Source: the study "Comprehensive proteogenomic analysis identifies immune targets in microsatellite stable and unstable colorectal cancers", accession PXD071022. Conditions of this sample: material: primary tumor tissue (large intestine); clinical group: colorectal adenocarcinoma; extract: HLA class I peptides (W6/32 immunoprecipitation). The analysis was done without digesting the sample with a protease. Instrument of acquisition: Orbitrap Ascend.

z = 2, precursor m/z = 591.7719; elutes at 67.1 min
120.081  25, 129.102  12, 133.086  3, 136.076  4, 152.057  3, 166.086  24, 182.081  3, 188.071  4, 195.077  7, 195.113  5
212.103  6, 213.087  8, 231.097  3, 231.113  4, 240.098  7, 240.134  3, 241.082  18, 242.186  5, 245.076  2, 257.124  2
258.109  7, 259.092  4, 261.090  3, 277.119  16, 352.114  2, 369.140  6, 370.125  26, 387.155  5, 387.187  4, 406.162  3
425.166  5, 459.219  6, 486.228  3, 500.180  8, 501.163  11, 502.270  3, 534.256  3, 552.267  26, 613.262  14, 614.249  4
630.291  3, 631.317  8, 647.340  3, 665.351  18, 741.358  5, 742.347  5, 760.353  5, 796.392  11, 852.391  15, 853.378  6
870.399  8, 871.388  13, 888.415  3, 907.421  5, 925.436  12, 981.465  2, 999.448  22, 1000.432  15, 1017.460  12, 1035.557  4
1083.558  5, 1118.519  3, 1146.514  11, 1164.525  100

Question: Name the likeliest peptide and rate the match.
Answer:
1) QEEMLKEEF 0.99

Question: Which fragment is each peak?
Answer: 552.267: y4; 370.125: b3-NH3; 120.081: immonium F; 166.086: y1; 999.448: b8-H2O; 665.351: y5; 241.082: b2-NH3; 277.119: y2-H2O; 1000.432: b8-NH3; 613.262: b5-H2O; 871.388: b7-NH3; 925.436: y7; 1017.460: b8; 796.392: y6; 501.163: b4-NH3; 500.180: b4-H2O; 870.399: b7-H2O; 240.098: b2-H2O; 258.109: b2; 369.140: b3-H2O; 741.358: b6-H2O; 387.155: b3; 907.421: y7-H2O; 742.347: b6-NH3; 242.186: internal LK; 614.249: b5-NH3; 259.092: internal EE; 387.187: internal KEE; 502.270: internal EMLK; 231.097: internal EE-CO; 534.256: y4-H2O; 261.090: internal EM; 888.415: b7; 406.162: y3-H2O; 647.340: y5-H2O